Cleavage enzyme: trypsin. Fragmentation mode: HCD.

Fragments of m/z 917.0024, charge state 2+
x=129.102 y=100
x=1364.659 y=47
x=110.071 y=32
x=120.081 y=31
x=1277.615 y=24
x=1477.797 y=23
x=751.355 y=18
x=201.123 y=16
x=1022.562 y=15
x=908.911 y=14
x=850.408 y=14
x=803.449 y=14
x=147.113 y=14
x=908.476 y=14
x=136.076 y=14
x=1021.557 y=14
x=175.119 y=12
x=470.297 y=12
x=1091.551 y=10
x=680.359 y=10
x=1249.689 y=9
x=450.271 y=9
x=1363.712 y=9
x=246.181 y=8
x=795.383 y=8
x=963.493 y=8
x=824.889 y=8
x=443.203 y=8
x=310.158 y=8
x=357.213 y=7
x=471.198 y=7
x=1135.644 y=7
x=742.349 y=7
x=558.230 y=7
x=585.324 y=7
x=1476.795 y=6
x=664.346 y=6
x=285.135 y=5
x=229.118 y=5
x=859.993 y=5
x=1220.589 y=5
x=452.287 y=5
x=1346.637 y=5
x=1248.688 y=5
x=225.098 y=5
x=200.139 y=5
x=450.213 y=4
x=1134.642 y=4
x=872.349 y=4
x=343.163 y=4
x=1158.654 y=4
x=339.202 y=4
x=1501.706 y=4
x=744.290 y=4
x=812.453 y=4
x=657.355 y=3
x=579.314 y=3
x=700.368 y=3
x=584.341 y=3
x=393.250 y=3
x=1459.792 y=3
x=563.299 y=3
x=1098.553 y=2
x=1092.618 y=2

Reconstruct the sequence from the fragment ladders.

The precursor at m/z 917.0024 with charge 2+ has a neutral mass of 1831.990 Da.

y series, C-terminal residue first, counted from water plus a proton (19.018):
y1 147.113: +128.095 = K
y2 246.181: +99.068 = V
y3 393.250: +147.069 = F
y4 450.271: +57.021 = G
y5 579.314: +129.043 = E
y6 680.359: +101.045 = T
y7 795.383: +115.024 = D
y8 908.476: +113.093 = L/I
y9 1021.557: +113.081 = L/I
y10 1134.642: +113.085 = L/I
y11 1248.688: +114.046 = N
y12 1363.712: +115.024 = D
y13 1476.795: +113.083 = L/I
Gap between the last y ion and the whole peptide (MH+): 356.20 = an unassigned stretch

b ladder from the N-terminus, baseline proton = 1.007:
b2 229.118: +228.111 = maybe D + L/I, or E + V, or M + P; order not shown
b3 357.213: +128.095 = K
b4 470.297: +113.084 = L/I
b5 585.324: +115.027 = D
b7 812.453: +227.129 = maybe A + R, or L/I + N, or Q + V; order not shown

Reading, N- to C-terminus: [228.111 Da]KLDNLLLDTEGFVK (unresolved stretches are given as masses). Mass does not tell L from I, so L stands for either.

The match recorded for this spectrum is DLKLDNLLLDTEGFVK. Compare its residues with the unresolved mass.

228.111 = DL (calculated 228.111)
Peptide mass: 1831.993 Da (calculated).

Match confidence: firm, 99%
Peak labels: {"y1+": 147.113, "y2+": 246.181, "y3+": 393.250, "y4+": 450.271, "y5+": 579.314, "y6+": 680.359, "y7+": 795.383, "y8+": 908.476, "y9+": 1021.557, "y10+": 1134.642, "y11+": 1248.688, "y12+": 1363.712, "y13+": 1476.795, "b2+": 229.118, "b3+": 357.213, "b4+": 470.297, "b5+": 585.324, "b7+": 812.453, "y1-H2O+": 129.102, "b3-H2O+": 339.202, "b4-H2O+": 452.287, "b10-H2O+": 1135.644, "a2+": 201.123, "internal-LDN": 343.163, "immonium F": 120.081, "y9+ 13C": 1022.562}